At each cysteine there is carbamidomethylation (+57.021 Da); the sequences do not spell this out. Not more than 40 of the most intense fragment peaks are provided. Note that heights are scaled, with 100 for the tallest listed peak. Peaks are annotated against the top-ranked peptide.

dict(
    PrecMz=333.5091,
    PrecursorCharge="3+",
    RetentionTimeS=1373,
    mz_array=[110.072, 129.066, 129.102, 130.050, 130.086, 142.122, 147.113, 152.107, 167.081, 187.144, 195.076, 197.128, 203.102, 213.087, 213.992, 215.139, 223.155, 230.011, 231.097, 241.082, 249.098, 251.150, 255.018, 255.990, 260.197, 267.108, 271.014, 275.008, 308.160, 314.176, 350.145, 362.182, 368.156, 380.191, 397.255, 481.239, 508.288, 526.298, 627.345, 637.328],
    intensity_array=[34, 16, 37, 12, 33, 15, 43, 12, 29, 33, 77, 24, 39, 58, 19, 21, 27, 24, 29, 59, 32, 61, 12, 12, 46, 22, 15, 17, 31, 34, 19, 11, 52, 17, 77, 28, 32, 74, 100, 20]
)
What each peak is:
m/z 147.113: y(1)
m/z 260.197: y(2)
m/z 397.255: y(3)
m/z 526.298: y(4)
m/z 627.345: y(5)
m/z 314.176: y(5) 2+
m/z 129.102: y(1)-H2O
m/z 130.086: y(1)-NH3
m/z 508.288: y(4)-H2O
m/z 241.082: b(2)-H2O
m/z 231.097: a(2)
m/z 187.144: int LT-CO
m/z 197.128: int LT-H2O
m/z 215.139: int LT
m/z 223.155: int HI-CO
m/z 249.098: int EH-H2O
m/z 251.150: int HI
m/z 267.108: int EH
m/z 350.145: int TEH-H2O
m/z 362.182: int EHI-H2O
m/z 368.156: int TEH
m/z 380.191: int EHI
m/z 481.239: int LTEH
m/z 110.072: Imm-H
Best match: EELTEHIK
Posterior probability: 0.99
Next best: none close
Mods: none
Monoisotopic mass: 997.5080 Da
Error: -2.6 ppm
Share of listed intensity explained: 70%
Measured neutral mass: 997.505 Da
Residues whose order the peaks leave open: E1-L3

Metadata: The origin of the sample is Homo sapiens. Peptides were generated by digestion with trypsin. Ions fragmented via HCD.